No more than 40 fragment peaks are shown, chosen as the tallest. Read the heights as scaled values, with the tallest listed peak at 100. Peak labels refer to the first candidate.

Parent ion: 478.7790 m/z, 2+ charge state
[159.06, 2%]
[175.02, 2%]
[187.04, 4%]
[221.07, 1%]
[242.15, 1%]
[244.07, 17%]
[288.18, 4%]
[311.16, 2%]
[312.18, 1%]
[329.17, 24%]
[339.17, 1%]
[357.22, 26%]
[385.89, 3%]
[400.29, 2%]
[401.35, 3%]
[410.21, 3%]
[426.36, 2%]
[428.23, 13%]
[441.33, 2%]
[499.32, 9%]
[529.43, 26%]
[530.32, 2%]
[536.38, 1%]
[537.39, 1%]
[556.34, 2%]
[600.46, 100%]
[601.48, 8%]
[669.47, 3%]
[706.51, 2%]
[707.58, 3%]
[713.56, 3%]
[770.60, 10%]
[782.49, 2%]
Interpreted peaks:
  288.18 y2
  401.35 y3
  529.43 y5
  600.46 y6
  713.56 y7
  770.60 y8
  385.89 y8++
  187.04 b2
  244.07 b3
  357.22 b4
  428.23 b5
  499.32 b6
  556.34 b7
  669.47 b8
  782.49 b9
  410.21 b5-H2O
  159.06 a2
  329.17 a4
  530.32 y5 M+1
  601.48 y6 M+1
Peptide matches:
1) DAGIAAGLIR	0.99
Modified residues: none; Molecular formula: C41H73N13O13; Mass error: -1.7 ppm; Matched intensity: 92%; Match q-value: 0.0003; Observed mass: 955.543 Da; Stretches of unproven order: D1-A2

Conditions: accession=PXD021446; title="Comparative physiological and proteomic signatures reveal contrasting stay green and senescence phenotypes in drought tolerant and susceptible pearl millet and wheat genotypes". The study's record names Triticum aestivum and [Pennisetum] glaucum subsp. monodii. Recorded for this sample: extract: total protein, SDS-PAGE pre-fractionated, in-gel tryptic digest. Protease for the digest: trypsin. Instrument and fragmentation method: LTQ Orbitrap Elite, CID. The fragment scans are low resolution (about ±0.5 m/z).